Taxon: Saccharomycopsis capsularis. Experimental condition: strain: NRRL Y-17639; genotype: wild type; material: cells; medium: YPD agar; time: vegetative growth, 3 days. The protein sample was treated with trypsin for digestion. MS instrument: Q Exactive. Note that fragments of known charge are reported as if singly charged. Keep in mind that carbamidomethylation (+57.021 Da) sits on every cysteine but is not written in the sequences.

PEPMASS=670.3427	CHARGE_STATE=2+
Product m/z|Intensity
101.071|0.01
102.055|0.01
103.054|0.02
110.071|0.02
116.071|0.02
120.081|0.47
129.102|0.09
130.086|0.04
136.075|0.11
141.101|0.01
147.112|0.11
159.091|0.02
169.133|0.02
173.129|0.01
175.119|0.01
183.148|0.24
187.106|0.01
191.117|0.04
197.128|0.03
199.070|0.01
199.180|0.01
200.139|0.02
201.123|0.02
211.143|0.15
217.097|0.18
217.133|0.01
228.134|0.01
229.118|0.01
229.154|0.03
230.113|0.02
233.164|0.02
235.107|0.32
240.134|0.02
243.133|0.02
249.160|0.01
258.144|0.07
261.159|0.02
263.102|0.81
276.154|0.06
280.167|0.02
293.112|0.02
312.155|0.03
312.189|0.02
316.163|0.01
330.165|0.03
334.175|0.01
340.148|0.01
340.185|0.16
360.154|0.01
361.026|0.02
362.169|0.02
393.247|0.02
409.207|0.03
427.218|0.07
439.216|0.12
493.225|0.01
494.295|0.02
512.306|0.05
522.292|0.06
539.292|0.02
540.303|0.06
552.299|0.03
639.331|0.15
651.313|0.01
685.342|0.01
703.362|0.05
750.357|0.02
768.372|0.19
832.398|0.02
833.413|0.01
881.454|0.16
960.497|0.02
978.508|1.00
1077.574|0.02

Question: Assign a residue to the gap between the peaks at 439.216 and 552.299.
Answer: Here the gap is 113.083, a match for leucine or isoleucine (L/I) with its residue mass of 113.084.

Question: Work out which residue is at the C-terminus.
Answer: Residue: lysine (K).

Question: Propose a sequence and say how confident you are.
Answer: FDVPLESLYEK 99%

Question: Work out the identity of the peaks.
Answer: imm E 102.055 | imm F 120.081 | y1-H2O 129.102 | y1-NH3 130.086 | imm Y 136.075 | y1 147.112 | int(VP-CO) 169.133 | int(SL-CO) 173.129 | int(PL-CO) 183.148 | int(VP) 197.128 | int(SL) 201.123 | int(PL) 211.143 | a2 235.107 | int(LE) 243.133 | y2-H2O 258.144 | b2 263.102 | y2 276.154 | int(YE) 293.112 | int(DVP) 312.155 | int(LES) 330.165 | a3 334.175 | int(PLE) 340.185 | b3 362.169 | int(PLES) 427.218 | y3 439.216 | int(ESLY) 493.225 | y9++ 539.292 | int(PLESL) 540.303 | y4 552.299 | y5 639.331 | int(PLESLY) 703.362 | y6-H2O 750.357 | y6 768.372 | y7 881.454 | y8-H2O 960.497 | y8 978.508 | y9 1077.574

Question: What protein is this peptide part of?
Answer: Translation initiation factor eIF2 subunit alpha (DASC09_025790, A0AAV5QKV1, Saccharomycopsis crataegensis), residues 119 to 129.

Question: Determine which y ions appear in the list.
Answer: y1, y2, y3, y4, y5, y6, y7, y8 and y9.

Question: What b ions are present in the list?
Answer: b2 and b3.

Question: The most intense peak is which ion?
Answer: The identity of the m/z 978.508 peak is y8: the last 8 residues (PLESLYEK), charge 1+.